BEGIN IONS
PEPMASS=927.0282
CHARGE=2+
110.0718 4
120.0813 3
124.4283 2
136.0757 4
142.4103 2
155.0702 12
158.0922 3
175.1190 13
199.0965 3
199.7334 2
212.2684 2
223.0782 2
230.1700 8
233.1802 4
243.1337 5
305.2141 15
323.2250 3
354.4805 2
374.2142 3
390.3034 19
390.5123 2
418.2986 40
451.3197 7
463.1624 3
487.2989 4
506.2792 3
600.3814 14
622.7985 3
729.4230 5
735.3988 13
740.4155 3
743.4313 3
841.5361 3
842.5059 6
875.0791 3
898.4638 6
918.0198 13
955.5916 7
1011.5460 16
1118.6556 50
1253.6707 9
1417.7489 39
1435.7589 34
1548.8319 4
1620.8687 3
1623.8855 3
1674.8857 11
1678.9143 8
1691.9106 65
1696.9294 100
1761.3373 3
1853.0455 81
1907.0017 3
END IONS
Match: (+304.21)-LW(+15.99)DYLLELLQAR, probability 75%
Measured neutral mass: 1852.042 Da
Peak identities:
175.1190,y1
374.2142,y3
487.2989,y4
600.3814,y5
729.4230,y6
842.5059,y7
955.5916,y8
1118.6556,y9
1435.7589,y11
418.2986,b1
735.3988,b3
898.4638,b4
1011.5460,b5
1253.6707,b7
158.0922,y1-NH3
1417.7489,y11-H2O
390.3034,a1
918.0198,p-H2O++
1853.0455,p
243.1337,internal LE
136.0757,imm. Y
305.2141,tag ion

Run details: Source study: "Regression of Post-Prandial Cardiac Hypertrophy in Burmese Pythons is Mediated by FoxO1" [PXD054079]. Organism of origin: Python bivittatus. Experimental condition: material: heart ventricle tissue; mixed: pooled feeding timepoints (TMT multiplex). Protease for the digest: trypsin. Instrument used: Q Exactive HF-X. Processing: isotope clusters collapsed and converted to charge 1; other peaks left as measured.